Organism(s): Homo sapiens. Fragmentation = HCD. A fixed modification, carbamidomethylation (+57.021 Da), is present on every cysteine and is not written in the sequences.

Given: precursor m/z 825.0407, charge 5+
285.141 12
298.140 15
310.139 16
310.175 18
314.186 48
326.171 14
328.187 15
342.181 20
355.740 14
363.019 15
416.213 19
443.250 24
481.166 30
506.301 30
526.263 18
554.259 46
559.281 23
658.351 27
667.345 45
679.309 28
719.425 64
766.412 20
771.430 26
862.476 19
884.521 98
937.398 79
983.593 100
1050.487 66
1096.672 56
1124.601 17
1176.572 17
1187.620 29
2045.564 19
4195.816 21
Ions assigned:
559.281  y5
658.351  y6
771.430  y7
884.521  y8
983.593  y9
1096.672  y10
719.425  y13²⁺
326.171  int. LPD
342.181  int. PPF
Likeliest peptide: (ac)-QSFVYKKDGNFLKLPDTDCRQTPPFLVLLVTSSHK
Confidence: 60%
Precursor neutral mass: 4120.167 Da